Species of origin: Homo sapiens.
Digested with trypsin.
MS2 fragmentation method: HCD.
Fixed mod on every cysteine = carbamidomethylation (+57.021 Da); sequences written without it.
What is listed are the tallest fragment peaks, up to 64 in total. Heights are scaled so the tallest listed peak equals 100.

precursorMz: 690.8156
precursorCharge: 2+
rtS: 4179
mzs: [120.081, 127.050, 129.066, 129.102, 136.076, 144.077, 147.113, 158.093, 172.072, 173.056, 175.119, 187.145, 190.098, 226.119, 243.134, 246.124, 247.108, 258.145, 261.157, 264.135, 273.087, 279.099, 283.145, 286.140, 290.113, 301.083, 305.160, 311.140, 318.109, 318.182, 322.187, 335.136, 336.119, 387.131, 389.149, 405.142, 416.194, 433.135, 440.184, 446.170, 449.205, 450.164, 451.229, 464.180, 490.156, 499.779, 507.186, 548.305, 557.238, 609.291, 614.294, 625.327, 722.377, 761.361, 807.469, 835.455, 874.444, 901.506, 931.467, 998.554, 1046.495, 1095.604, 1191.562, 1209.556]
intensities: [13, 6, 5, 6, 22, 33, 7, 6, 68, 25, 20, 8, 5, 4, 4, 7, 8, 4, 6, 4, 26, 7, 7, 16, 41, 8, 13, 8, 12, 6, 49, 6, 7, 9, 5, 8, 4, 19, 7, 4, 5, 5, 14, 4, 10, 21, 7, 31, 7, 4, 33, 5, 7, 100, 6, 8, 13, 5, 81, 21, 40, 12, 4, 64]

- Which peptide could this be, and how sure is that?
  1) (carb)-QYDGIFYEFR (very strong, 99%)

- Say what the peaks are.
  imm F 120.081
imm Y 136.076
a1 144.077
y1-NH3 158.093
b1 172.072
DG internal 173.056
y1 175.119
IF internal 261.157
YD internal 279.099
FY-CO internal 283.145
DGI internal 286.140
y2-NH3 305.160
FY internal 311.140
b2-NH3 318.109
GIF internal 318.182
y2 322.187
b2 335.136
YDG internal 336.119
b3-NH3 433.135
FYE internal 440.184
YDGI internal 449.205
b3 450.164
y3 451.229
b4-NH3 490.156
b4 507.186
y4 614.294
y5 761.361
y6 874.444
y7 931.467
y8 1046.495
y9 1209.556

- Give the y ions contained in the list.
  y1, y2, y3, y4, y5, y6, y7, y8 and y9.

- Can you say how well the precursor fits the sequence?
  The calculated m/z comes out at 690.8146, for an error of +1.5 ppm.